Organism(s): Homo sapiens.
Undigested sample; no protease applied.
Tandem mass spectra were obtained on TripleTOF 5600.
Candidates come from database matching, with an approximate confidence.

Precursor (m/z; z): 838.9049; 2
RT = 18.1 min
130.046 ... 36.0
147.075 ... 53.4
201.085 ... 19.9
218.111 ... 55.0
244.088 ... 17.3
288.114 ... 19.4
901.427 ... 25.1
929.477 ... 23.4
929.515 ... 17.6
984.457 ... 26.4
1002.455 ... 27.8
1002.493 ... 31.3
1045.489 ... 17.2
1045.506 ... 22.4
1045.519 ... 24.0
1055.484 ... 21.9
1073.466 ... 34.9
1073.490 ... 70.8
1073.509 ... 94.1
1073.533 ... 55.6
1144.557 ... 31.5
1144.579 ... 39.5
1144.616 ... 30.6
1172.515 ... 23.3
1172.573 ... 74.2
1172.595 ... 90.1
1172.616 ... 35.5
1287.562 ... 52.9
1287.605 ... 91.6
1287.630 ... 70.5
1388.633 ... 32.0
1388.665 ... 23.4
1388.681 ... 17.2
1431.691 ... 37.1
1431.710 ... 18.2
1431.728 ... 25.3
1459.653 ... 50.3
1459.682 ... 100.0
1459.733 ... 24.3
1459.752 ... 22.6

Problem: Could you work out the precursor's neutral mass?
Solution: The expression (m/z − 1.00728) × 2 evaluates to 1675.795 Da.

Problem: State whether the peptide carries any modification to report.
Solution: No.

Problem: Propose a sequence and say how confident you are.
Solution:
1. NEDLRSWTAVDTAAQ | secure

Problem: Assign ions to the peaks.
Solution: y1-NH3 at 130.05 | y1 at 147.08 | y2-NH3 at 201.09 | y2 at 218.11 | b2 at 244.09 | int(DTA) at 288.11 | b7 at 901.43 | b8-H2O at 984.46 | b8 at 1002.46 | a9 at 1045.51 | b9-H2O at 1055.48 | b9 at 1073.51 | a10 at 1144.58 | b10 at 1172.57 | b11 at 1287.61 | b12 at 1388.63 | a13 at 1431.69 | b13 at 1459.68

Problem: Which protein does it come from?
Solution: HLA class I histocompatibility antigen, alpha chain E (HLA-E, P13747), residues 148 to 162.

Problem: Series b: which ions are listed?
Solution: b2, b7, b8, b9, b10, b11, b12 and b13.

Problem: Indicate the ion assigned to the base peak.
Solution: m/z 1459.682 is assigned as b13, that is, the first 13 residues (NEDLRSWTAVDTA), charge 1+.

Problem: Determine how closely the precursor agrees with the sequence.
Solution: The expected m/z is 838.8974, making the error +9.0 ppm.